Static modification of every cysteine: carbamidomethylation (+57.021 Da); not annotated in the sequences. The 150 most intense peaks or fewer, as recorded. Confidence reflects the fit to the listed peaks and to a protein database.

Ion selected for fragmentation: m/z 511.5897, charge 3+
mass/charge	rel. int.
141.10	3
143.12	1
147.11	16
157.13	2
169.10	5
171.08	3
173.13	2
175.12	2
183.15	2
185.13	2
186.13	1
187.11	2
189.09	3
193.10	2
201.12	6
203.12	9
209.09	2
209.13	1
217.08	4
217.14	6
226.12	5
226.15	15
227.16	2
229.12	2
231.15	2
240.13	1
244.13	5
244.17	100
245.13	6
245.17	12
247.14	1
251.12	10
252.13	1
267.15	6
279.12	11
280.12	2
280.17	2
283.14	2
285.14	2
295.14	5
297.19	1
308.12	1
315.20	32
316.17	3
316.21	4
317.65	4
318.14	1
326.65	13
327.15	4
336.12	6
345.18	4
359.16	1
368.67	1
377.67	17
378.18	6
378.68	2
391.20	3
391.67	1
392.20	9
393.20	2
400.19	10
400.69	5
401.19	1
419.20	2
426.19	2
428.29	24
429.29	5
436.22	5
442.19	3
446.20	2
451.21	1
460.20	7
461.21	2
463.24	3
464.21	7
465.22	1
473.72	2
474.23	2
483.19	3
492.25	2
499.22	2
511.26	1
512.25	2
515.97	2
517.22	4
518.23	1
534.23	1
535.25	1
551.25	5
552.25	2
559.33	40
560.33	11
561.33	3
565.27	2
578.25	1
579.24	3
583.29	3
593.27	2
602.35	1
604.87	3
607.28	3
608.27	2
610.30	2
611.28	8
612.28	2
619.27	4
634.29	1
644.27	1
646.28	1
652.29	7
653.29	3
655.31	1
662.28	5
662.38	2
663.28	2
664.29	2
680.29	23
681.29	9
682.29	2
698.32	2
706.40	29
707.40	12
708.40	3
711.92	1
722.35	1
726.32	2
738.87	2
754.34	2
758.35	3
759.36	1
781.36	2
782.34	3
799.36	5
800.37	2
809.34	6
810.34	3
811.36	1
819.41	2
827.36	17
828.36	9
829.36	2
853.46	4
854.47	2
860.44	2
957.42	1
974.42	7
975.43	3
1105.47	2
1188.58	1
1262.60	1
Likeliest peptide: TDKN(deam)GYFFMLAPK 0.99
PTMs: deamidation on N4 | Share of listed intensity explained: 71% | Backbone bonds with an ion: 11 of 12 | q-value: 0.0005 | Neutral mass: 1531.747 Da
Peaks accounted for: 141.10 [AP-CO internal] | 147.11 [y1] | 157.13 [LA-CO internal] | 169.10 [AP internal] | 185.13 [LA internal] | 189.09 [a2] | 217.08 [b2] | 217.14 [ML-CO internal] | 226.15 [y2-H2O] | 227.16 [y2-H2O 13C] | 244.13 [DK internal] | 244.17 [y2] | 245.13 [ML internal] | 245.17 [y2 13C] | 251.12 [FM-CO internal] | 252.13 [FM-CO internal 13C] | 267.15 [FF-CO internal] | 279.12 [FM internal] | 280.12 [FM internal 13C] | 280.17 [y5++] | 295.14 [FF internal] | 297.19 [y3-H2O] | 315.20 [y3] | 316.17 [MLA internal] | 316.21 [y3 13C] | 336.12 [N(deam)GY internal] | 345.18 [b3] | 359.16 [DKN(deam) internal] | 392.20 [FML internal] | 393.20 [FML internal 13C] | 426.19 [FFM internal] | 428.29 [y4] | 429.29 [y4 13C] | 442.19 [b4-H2O] | 460.20 [b4] | 461.21 [b4 13C] | 463.24 [FMLA internal] | 464.21 [KN(deam)GY internal] | 465.22 [KN(deam)GY internal 13C] | 483.19 [N(deam)GYF internal] | 499.22 [b5-H2O] | 517.22 [b5] | 518.23 [b5 13C] | 559.33 [y5] | 560.33 [y5 13C] | 561.33 [y5 13C2] | 652.29 [a6] | 653.29 [a6 13C] | 662.28 [b6-H2O] | 680.29 [b6] | 681.29 [b6 13C] | 682.29 [b6 13C2] | 706.40 [y6] | 707.40 [y6 13C] | 708.40 [y6 13C2] | 799.36 [a7] | 809.34 [b7-H2O] | 810.34 [b7-H2O 13C] | 827.36 [b7] | 828.36 [b7 13C] | 829.36 [b7 13C2] | 853.46 [y7] | 854.47 [y7 13C] | 974.42 [b8] | 975.43 [b8 13C] | 1105.47 [b9] | 1188.58 [y10]

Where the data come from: Biological source: Arabidopsis thaliana. Sample conditions: strain: Columbia-0; material: germinating seeds; genotype: wild type; extract: total protein, chloroform/methanol precipitation, tryptic digest. enzyme=trypsin. Instrument used: Q Exactive HF. Fragmentation used: HCD.